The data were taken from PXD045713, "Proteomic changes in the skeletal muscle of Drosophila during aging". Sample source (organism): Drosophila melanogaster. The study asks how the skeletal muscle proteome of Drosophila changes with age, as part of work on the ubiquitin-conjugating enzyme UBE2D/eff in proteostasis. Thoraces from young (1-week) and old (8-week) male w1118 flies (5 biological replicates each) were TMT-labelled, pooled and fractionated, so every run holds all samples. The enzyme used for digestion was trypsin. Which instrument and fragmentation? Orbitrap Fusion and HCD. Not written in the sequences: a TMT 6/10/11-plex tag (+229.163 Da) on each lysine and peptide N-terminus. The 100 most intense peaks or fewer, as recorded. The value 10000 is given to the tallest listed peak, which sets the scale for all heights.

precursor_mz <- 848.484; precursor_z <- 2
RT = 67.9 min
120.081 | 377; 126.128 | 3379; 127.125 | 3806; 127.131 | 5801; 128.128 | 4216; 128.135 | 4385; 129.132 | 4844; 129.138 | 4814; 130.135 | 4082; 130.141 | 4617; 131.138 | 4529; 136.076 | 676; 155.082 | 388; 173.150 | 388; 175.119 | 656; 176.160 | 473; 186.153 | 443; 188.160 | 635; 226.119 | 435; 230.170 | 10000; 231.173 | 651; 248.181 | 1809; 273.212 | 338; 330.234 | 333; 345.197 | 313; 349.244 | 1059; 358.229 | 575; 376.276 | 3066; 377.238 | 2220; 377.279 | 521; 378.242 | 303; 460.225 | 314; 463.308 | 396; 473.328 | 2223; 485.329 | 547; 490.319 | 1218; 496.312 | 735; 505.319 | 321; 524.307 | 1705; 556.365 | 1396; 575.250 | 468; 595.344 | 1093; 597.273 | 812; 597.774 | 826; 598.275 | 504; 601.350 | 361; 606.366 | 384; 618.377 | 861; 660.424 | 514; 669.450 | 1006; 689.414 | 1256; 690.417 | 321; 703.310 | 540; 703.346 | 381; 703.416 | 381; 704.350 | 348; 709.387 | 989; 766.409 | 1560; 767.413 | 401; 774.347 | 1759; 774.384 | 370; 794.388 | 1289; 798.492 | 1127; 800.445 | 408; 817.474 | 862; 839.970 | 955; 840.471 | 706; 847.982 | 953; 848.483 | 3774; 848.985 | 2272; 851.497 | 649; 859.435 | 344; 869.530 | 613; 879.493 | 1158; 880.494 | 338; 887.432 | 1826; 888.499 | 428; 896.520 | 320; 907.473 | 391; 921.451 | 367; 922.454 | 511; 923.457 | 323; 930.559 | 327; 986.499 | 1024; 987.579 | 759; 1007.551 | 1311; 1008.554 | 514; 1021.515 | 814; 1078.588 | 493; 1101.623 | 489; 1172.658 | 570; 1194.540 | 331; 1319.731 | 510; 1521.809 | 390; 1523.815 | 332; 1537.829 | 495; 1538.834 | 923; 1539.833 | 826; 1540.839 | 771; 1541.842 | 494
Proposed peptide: FFANGLQAQNK
Conf.: 0.99
Alternatives: none
Cleavages seen: 10 of 10
Annotation:
mz,ion
120.081,Imm-F
126.128,reporter ion
127.125,reporter ion
127.131,reporter ion
128.128,reporter ion
128.135,reporter ion
129.132,reporter ion
129.138,reporter ion
130.135,reporter ion
130.141,reporter ion
131.138,reporter ion
230.170,cleaved tag
231.173,cleaved tag M+1
349.244,a1
376.276,y1
377.238,b1
377.279,y1 M+1
378.242,b1 M+1
490.319,y2
496.312,a2
524.307,b2
595.344,b3
601.350,y3-NH3
618.377,y3
689.414,y4
690.417,y4 M+1
709.387,b4
766.409,b5
767.413,b5 M+1
800.445,y5-NH3
817.474,y5
839.970,parent-NH3(2+)
840.471,parent-NH3(2+) M+1
848.483,parent(2+)
848.985,parent(2+) M+1
851.497,a6
879.493,b6
880.494,b6 M+1
930.559,y6
987.579,y7
1007.551,b7
1008.554,b7 M+1
1078.588,b8
1101.623,y8
1172.658,y9
1319.731,y10